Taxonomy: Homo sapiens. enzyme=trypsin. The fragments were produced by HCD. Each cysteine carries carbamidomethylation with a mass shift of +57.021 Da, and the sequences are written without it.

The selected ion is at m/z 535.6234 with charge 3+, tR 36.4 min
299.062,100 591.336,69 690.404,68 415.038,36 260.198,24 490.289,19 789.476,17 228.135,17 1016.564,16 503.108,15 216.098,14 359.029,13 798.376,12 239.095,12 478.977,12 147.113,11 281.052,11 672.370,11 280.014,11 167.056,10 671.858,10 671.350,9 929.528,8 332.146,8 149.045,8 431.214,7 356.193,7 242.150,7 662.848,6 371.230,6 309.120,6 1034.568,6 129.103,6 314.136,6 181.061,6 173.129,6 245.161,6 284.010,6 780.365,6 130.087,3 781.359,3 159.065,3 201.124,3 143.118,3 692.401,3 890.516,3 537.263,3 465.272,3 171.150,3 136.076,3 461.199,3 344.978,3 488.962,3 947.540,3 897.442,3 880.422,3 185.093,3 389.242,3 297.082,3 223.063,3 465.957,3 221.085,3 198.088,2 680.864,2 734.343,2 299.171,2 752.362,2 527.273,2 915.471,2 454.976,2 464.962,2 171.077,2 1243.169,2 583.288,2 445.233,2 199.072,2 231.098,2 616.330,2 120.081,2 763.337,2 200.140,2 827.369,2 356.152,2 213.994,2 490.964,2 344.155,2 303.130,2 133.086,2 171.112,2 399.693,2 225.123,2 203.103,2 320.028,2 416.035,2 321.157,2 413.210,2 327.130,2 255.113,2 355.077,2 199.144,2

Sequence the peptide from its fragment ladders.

In neutral form, the 3+ precursor at m/z 535.6234 has a mass of 1603.848 Da.

y ions read from the C-terminal end; the starting point is water plus a proton (19.018):
y1 147.113: +128.095 = K
y2 260.198: +113.085 = L/I
y3 389.242: +129.044 = E
y4 490.289: +101.047 = T
y5 591.336: +101.047 = T
y6 690.404: +99.068 = V
y7 789.476: +99.072 = V
y8 890.516: +101.040 = T
y9 947.540: +57.024 = G
y10 1034.568: +87.028 = S
From the final y ion to the whole peptide (MH+): 570.29 = a stretch that the mass alone does not identify

The b series goes from the N-terminus, and its starting value is a proton (1.007):
b? 228.135: +227.128 = a gap that could be A + R, or L/I + N, or Q + V
b? 356.193: +128.058 = Q

Across the two ladders, b 356.193 to the complement of y 1034.568: 215.10 = a gap that could be N + T, or Q + S

Result: (227.128 Da)Q(215.10 Da)SGTVVTTELK, incomplete where a mass is shown. L = Leu or Ile.

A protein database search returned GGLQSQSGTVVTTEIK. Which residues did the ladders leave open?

227.128 Da is GGL, whose residues add up to 227.127.
215.10 Da is SQ, whose residues add up to 215.091.
Peptide mass: 1603.842 Da (calculated).

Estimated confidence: 0.99
Peak assignments:
y1-H2O: 129.103
y1-NH3: 130.087
internal GL-CO: 143.118
y1: 147.113
internal GL: 171.112
internal VV-CO: 171.150
internal TV-CO: 173.129
internal TT-H2O: 185.093
internal QS-H2O: 198.088
internal VV: 199.144
a3: 200.140
internal TV: 201.124
internal TT: 203.103
internal QS: 216.098
b3: 228.135
internal TE: 231.098
internal LQ: 242.150
y2: 260.198
internal GLQ: 299.171
internal SQS: 303.130
internal TTE-H2O: 314.136
internal TTE: 332.146
internal QSQ: 344.155
b4: 356.193
y3-H2O: 371.230
y3: 389.242
internal VTTE: 431.214
internal TTEI: 445.233
y9-H2O++: 465.272
y4: 490.289
y5: 591.336
y12-H2O++: 616.330
y6: 690.404
y7: 789.476
b9-H2O: 798.376
y8: 890.516
b10-H2O: 897.442
y9-H2O: 929.528
y9: 947.540
y10-H2O: 1016.564
y10: 1034.568